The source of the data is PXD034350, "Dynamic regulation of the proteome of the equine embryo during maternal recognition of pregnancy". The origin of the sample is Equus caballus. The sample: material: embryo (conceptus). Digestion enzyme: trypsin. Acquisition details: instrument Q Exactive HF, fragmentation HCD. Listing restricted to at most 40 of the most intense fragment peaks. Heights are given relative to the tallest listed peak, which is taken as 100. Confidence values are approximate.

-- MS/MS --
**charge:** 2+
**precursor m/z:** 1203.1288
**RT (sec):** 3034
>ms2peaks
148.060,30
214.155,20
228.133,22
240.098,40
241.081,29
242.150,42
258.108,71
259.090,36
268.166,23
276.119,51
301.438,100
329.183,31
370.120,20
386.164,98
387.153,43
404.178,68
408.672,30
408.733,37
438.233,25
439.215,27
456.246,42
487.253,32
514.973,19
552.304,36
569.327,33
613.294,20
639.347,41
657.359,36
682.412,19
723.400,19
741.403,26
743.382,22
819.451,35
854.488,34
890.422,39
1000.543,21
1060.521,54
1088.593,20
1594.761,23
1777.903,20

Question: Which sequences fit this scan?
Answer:
#1 QIVDILTAYASAVGIGTTQVQQE (confident, 99%)

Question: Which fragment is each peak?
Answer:
148.060,y1
214.155,a2
228.133,internal QV
242.150,b2
258.108,y2-18
259.090,y2-17
276.119,y2
329.183,internal TQV
386.164,y3-18
387.153,y3-17
404.178,y3
438.233,b4-18
439.215,b4-17
456.246,b4
552.304,b5-17
569.327,b5
613.294,y5-18
682.412,b6
854.488,b8
890.422,y8
1000.543,b9-17
1060.521,y10
1088.593,b10

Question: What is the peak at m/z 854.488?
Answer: The signal at m/z 854.488 corresponds to b8, namely the first 8 residues (QIVDILTA), charge 1+.

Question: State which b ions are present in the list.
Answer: b2, b4, b5, b6, b8 and b10.

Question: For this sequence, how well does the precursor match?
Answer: Theoretical m/z = 1203.1316, thus error = -2.3 ppm.